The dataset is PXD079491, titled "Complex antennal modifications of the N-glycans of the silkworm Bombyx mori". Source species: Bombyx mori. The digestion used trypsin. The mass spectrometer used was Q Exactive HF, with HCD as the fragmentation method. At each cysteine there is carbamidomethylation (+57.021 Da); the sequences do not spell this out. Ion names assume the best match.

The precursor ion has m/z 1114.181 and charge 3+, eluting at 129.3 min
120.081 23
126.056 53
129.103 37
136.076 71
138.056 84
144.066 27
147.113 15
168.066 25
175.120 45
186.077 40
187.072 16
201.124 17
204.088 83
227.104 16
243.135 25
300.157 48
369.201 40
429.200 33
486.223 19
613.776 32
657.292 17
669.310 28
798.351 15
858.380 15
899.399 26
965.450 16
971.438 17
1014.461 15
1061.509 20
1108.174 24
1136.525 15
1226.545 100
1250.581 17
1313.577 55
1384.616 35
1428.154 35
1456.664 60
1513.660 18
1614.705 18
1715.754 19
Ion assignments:
175.120  y1
369.201  y3
669.310  y7
798.351  y8
899.399  y9
1226.545  y12
613.776  y12(2+)
1313.577  y13
657.292  y13(2+)
1384.616  y14
1513.660  y15
1614.705  y16
1715.754  y17
858.380  y17(2+)
965.450  y19(2+)
1136.525  y22(2+)
1250.581  y24(2+)
1428.154  y27(2+)
1456.664  y28(2+)
1014.461  y29(3+)
187.072  b2
300.157  b3
429.200  b4
486.223  b5
1108.174  precursor-H2O(3+)
201.124  VT internal
227.104  PE internal
243.135  LE internal
Candidate sequences:
  ADLEGPEEEVENVTLTTEASPTETEGAGDGHR - very high
Modifications: none
Molecular formula: C136H214N38O60
Calculated mass: 3339.4862 Da
Cleavages seen: 18 of 31
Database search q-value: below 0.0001
Taxon: Bombyx mori
Precursor neutral mass: 3339.521 Da
Order not fixed by the main ion series: A1-D2, P6-E8, E9-V10, E11-V13, T14-L15, P21-E23, G26-D29, G30-H31